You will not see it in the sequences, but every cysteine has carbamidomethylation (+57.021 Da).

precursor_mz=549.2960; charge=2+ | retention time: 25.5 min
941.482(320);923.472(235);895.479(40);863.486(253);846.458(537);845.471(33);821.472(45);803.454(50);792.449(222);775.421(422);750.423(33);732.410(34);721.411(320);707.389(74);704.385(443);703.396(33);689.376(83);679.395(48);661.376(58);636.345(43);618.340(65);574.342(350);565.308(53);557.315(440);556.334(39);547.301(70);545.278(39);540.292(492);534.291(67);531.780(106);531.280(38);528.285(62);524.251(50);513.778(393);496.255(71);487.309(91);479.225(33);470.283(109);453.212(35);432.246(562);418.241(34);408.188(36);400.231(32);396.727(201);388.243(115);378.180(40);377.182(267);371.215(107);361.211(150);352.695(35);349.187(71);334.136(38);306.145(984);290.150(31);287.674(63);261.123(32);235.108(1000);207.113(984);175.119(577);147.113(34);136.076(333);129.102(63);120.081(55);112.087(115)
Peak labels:
* 112.087 = immonium R-NH3
* 120.081 = immonium F
* 136.076 = immonium Y
* 175.119 = y1+
* 207.113 = a2+
* 235.108 = b2+
* 287.674 = y5++
* 290.150 = int(AAF)
* 306.145 = b3+
* 349.187 = a4+
* 352.695 = y6-NH3++
* 361.211 = y6++
* 371.215 = y3-NH3+
* 377.182 = b4+
* 388.243 = y3+
* 396.727 = y7++
* 400.231 = int(SVGR)
* 432.246 = y8++
* 453.212 = int(YAAF)
* 470.283 = y4-NH3+
* 487.309 = y4+
* 496.255 = a5+
* 513.778 = y9++
* 524.251 = b5+
* 540.292 = parent-H2O++
* 556.334 = y5-H2O+
* 557.315 = y5-NH3+
* 574.342 = y5+
* 703.396 = y6-H2O+
* 704.385 = y6-NH3+
* 721.411 = y6+
* 775.421 = y7-NH3+
* 792.449 = y7+
* 845.471 = y8-H2O+
* 846.458 = y8-NH3+
* 863.486 = y8+
* 895.479 = a9+
* 923.472 = b9+
Candidate sequences:
1. AYAAFSVGRR, very strong
PTMs: none | Calculated monoisotopic mass: 1096.5778 Da | Bond coverage: 8 of 9 | Neutral mass: 1096.577 Da | Residues whose order the peaks leave open: G8-R9

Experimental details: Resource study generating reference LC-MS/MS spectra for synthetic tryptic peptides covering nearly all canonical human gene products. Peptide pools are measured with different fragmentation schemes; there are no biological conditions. Recorded for this sample: run type: standard. The fragments were produced by HCD. Origin: chemical peptide synthesis.